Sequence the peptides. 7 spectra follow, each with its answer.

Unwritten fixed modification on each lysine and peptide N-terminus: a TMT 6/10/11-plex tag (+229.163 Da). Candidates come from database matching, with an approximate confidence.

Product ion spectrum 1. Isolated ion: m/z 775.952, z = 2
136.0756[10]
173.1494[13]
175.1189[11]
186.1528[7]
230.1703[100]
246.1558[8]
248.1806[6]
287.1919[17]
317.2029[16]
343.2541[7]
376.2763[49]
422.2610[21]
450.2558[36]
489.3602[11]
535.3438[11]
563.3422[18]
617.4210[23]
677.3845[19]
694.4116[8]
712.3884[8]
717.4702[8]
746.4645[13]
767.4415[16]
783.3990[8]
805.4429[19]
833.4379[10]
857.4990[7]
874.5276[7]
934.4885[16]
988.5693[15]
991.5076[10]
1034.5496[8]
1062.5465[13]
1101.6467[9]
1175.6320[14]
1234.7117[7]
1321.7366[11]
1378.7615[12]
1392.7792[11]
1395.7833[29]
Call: GYLNQEGALK - very strong
Calculated mass: 1549.8870 Da; Matched intensity: 72%
Labelled peaks: 136.0756 (immonium Y) | 230.1703 (whole tag) | 287.1919 (b1) | 376.2763 (y1) | 422.2610 (a2) | 450.2558 (b2) | 489.3602 (y2) | 535.3438 (a3) | 563.3422 (b3) | 617.4210 (y4) | 677.3845 (b4) | 746.4645 (y5) | 767.4415 (prec-NH3²⁺) | 805.4429 (b5) | 857.4990 (y6-NH3) | 874.5276 (y6) | 934.4885 (b6) | 988.5693 (y7) | 991.5076 (b7) | 1034.5496 (a8) | 1062.5465 (b8) | 1101.6467 (y8) | 1175.6320 (b9)

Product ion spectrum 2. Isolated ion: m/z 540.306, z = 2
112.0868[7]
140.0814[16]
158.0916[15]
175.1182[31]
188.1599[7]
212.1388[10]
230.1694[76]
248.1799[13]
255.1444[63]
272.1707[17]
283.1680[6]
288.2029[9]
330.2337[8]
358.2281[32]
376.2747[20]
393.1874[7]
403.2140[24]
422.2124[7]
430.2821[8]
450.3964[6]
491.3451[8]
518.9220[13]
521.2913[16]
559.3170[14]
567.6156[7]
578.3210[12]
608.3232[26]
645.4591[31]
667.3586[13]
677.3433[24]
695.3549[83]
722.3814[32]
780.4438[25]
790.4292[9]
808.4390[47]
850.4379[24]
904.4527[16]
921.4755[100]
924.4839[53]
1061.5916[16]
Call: QYSSLPR - very strong
Calculated mass: 1078.5974 Da; Matched intensity: 57%
Labelled peaks: 112.0868 (immonium R-NH3) | 158.0916 (y1-NH3) | 175.1182 (y1) | 230.1694 (whole tag) | 255.1444 (y2-NH3) | 272.1707 (y2) | 330.2337 (a1) | 358.2281 (b1) | 521.2913 (b2) | 559.3170 (y5) | 608.3232 (b3) | 667.3586 (a4) | 677.3433 (b4-H2O) | 695.3549 (b4) | 722.3814 (y6) | 780.4438 (a5) | 790.4292 (b5-H2O) | 808.4390 (b5)

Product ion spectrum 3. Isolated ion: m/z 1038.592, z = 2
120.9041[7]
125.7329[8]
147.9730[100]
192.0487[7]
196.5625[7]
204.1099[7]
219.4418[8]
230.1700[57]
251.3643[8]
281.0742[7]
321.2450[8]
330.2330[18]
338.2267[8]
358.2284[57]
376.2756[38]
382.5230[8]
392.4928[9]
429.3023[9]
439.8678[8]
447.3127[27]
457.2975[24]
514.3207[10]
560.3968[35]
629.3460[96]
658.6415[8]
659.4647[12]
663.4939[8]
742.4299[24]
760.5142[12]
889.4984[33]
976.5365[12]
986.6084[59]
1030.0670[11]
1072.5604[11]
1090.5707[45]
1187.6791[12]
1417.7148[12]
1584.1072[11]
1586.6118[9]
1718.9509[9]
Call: QVGDIFSNPETVLAK - very strong
Calculated mass: 2075.1669 Da; Matched intensity: 71%
Labelled peaks: 230.1700 (whole tag) | 330.2330 (a1) | 358.2284 (b1) | 376.2756 (y1) | 429.3023 (a2) | 447.3127 (y2) | 457.2975 (b2) | 514.3207 (b3) | 560.3968 (y3) | 629.3460 (b4) | 659.4647 (y4) | 742.4299 (b5) | 760.5142 (y5) | 889.4984 (b6) | 976.5365 (b7) | 986.6084 (y7) | 1072.5604 (b8-H2O) | 1090.5707 (b8) | 1187.6791 (y9) | 1417.7148 (b11) | 1718.9509 (y14)

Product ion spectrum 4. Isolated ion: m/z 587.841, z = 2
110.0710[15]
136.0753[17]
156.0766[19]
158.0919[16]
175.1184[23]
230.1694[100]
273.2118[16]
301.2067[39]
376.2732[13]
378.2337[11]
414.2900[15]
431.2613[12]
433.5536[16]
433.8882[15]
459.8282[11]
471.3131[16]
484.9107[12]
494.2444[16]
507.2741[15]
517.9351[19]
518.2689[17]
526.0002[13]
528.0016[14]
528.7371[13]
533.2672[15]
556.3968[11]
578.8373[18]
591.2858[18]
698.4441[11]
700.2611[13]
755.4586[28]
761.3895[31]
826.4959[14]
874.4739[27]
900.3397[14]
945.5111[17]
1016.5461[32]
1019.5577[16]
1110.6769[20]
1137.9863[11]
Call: AIGLGGGASSR - very strong
Calculated mass: 1173.6669 Da; Matched intensity: 48%
Labelled peaks: 158.0919 (y1-NH3) | 175.1184 (y1) | 230.1694 (whole tag) | 273.2118 (a1) | 301.2067 (b1) | 414.2900 (b2) | 471.3131 (b3) | 578.8373 (prec-H2O²⁺) | 591.2858 (y7) | 698.4441 (b6) | 755.4586 (b7) | 761.3895 (y9) | 826.4959 (b8) | 874.4739 (y10)

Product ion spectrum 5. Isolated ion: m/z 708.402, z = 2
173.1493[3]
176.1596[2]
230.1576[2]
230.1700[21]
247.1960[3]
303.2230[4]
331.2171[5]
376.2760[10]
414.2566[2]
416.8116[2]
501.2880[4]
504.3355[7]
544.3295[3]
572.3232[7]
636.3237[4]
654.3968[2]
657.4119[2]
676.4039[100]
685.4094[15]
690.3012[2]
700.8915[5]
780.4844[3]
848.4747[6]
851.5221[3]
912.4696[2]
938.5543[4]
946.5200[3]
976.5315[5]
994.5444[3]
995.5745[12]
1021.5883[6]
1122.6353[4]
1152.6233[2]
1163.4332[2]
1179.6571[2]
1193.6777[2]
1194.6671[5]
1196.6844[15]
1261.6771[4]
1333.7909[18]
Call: TM[Oxidation]SAIYQK - strong
Calculated mass: 1414.7896 Da; Matched intensity: 68%
Labelled peaks: 230.1700 (whole tag) | 303.2230 (a1) | 331.2171 (b1) | 376.2760 (y1) | 414.2566 (b2-CH4SO) | 501.2880 (b3-CH4SO) | 504.3355 (y2) | 572.3232 (b4-CH4SO) | 636.3237 (b4) | 676.4039 (prec-CH4SO²⁺) | 685.4094 (b5-CH4SO) | 780.4844 (y4) | 848.4747 (b6-CH4SO) | 851.5221 (y5) | 912.4696 (b6) | 938.5543 (y6) | 976.5315 (b7-CH4SO) | 1021.5883 (y7-CH4SO)

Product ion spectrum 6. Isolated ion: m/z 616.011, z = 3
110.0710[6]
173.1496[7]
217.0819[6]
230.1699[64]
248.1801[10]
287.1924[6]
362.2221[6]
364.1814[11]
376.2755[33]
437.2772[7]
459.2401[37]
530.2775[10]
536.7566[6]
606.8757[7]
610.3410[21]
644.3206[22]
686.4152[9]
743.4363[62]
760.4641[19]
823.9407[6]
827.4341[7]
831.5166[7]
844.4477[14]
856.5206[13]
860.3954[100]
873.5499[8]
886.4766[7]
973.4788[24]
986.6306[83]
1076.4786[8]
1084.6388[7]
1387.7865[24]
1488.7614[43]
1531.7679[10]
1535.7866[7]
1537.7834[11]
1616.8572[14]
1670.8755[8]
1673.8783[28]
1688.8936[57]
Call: GGDANTDLIGGNRK - very strong
Calculated mass: 1845.0110 Da; Matched intensity: 66%
Labelled peaks: 217.0819 (TD internal) | 230.1699 (whole tag) | 287.1924 (b1) | 376.2755 (y1) | 437.2772 (y6²⁺) | 459.2401 (b3) | 530.2775 (b4) | 610.3410 (prec-NH3³⁺) | 644.3206 (b5) | 686.4152 (y4-NH3) | 743.4363 (y5-NH3) | 760.4641 (y5) | 856.5206 (y6-NH3) | 860.3954 (b7) | 873.5499 (y6) | 973.4788 (b8) | 986.6306 (y7) | 1084.6388 (y8-NH3) | 1387.7865 (y11)

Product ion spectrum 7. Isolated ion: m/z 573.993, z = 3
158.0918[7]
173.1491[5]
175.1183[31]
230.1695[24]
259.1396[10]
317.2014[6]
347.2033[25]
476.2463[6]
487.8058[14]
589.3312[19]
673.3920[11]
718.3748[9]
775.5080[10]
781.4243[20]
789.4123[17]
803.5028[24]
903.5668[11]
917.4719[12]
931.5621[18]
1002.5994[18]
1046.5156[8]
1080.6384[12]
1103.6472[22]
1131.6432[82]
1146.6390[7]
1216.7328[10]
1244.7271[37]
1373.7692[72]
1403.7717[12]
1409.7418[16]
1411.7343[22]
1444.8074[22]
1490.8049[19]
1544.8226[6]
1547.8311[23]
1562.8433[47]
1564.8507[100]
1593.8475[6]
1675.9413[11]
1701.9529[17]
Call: SKEQAELEATR - very strong
Calculated mass: 1718.9569 Da; Matched intensity: 60%
Labelled peaks: 158.0918 (y1-NH3) | 175.1183 (y1) | 230.1695 (whole tag) | 259.1396 (y2-NH3) | 317.2014 (b1) | 347.2033 (y3) | 476.2463 (y4) | 589.3312 (y5) | 718.3748 (y6) | 775.5080 (a3) | 789.4123 (y7) | 803.5028 (b3) | 903.5668 (a4) | 917.4719 (y8) | 931.5621 (b4) | 1002.5994 (b5) | 1046.5156 (y9) | 1103.6472 (a6) | 1131.6432 (b6) | 1216.7328 (a7) | 1244.7271 (b7) | 1373.7692 (b8) | 1403.7717 (y10) | 1444.8074 (b9)

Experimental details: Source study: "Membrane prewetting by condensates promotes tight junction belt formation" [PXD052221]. Biological source: Canis lupus familiaris. Enzymatic digestion was performed using trypsin. Mass spectrometer used: Orbitrap Fusion Lumos.